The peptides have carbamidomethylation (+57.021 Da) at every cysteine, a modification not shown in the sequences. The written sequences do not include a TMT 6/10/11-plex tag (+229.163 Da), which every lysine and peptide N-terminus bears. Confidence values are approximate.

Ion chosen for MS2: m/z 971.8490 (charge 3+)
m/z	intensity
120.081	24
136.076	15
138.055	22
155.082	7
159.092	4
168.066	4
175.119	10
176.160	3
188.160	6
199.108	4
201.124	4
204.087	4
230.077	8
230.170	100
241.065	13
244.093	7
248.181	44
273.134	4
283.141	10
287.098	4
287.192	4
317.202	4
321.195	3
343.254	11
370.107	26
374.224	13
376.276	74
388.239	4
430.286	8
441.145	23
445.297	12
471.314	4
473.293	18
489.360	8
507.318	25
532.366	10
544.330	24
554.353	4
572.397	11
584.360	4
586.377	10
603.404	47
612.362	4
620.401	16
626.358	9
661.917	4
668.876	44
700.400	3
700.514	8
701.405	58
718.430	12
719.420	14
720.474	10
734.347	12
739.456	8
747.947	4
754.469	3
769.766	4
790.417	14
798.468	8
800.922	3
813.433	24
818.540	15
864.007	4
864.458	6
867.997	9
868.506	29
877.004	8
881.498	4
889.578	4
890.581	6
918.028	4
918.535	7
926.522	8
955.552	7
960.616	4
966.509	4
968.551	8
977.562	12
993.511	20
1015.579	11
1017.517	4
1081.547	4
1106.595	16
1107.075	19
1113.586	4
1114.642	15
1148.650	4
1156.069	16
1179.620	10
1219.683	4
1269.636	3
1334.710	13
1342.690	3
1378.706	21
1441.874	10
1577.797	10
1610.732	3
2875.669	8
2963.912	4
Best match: GSVIDYELIDQDARDLYDAGVK - near certain
Modifications: only the fixed ones | Elemental formula: C123[13C]8H207N29[15N]2O43 | Backbone bonds with an ion: 15 of 21 | Specificity: one end was not made by the enzyme | Residues whose order the peaks leave open: Y6-E7, Q11-D12, A13-L16, G20-V21
What each peak is: 376.276 -> y1, 532.366 -> y3, 603.404 -> y4, 718.430 -> y5, 881.498 -> y6, 668.876 -> y10²⁺, 790.417 -> y12²⁺, 1107.075 -> y17²⁺, 287.192 -> b1, 374.224 -> b2, 473.293 -> b3, 586.377 -> b4, 701.405 -> b5, 993.511 -> b7, 1106.595 -> b8, 1219.683 -> b9, 1334.710 -> b10, 1577.797 -> b12, 1156.069 -> b18²⁺, 1269.636 -> b21²⁺, 977.562 -> y7-NH3, 445.297 -> a3, 244.093 -> internal DAG, 136.076 -> Y immonium, 230.170 -> whole tag

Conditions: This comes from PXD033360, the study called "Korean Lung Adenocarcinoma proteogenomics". The specimen is from Homo sapiens. Sample details: material: lung tissue; clinical group: never-smoker lung adenocarcinoma without EGFR or ALK alteration; extract: tryptic peptides, high-pH reversed-phase fraction, global proteome; fraction: 24. Protease for the digest: trypsin. The fragmentation method was HCD, and the measurements were made on Q Exactive.